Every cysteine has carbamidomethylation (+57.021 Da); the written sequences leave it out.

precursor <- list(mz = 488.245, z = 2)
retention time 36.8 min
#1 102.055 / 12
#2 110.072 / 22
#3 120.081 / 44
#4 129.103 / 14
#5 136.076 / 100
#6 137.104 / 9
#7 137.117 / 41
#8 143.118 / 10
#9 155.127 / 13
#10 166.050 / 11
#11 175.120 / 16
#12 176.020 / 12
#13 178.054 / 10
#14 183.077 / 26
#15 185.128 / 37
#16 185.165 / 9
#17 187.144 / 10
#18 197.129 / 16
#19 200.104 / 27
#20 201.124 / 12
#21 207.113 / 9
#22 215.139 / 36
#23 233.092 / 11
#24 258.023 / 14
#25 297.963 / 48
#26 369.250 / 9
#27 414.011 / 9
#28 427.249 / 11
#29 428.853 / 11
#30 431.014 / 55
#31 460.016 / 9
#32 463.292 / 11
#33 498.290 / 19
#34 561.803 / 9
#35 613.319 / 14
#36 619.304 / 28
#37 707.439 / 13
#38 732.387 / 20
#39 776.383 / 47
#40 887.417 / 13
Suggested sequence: AQYDELAR(+10.01) - almost certain, 99%
Modifications: a heavy SILAC label on R8
Elemental formula: C35[13C]6H64N8[15N]4O15
Cleavages seen: 5 of 7
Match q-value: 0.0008
Protein: Keratin, type I cytoskeletal 18 (KRT18, P05783)
Protein positions: 254-261
Neutral mass: 974.475 Da
Order not shown by the fragments: A1-Q2, L6-A7
Fragment annotation: {"y1": 185.128, "y3": 369.250, "y4": 498.290, "y5": 613.319, "y6": 776.383, "b2": 200.104, "y7-NH3": 887.417, "b2-NH3": 183.077, "immonium E": 102.055, "immonium Y": 136.076}

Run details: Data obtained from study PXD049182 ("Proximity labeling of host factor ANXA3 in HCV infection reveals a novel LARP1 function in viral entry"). Experimental condition: organism: Homo sapiens; hepatitis C virus; strain: Huh7.5; material: cell lysate streptavidin pull-down; extract: biotinylated proteins, streptavidin enrichment, in-gel trypsin digest. The peptides come from proteins digested with trypsin. Tandem mass spectra were obtained on Q Exactive by means of HCD fragmentation.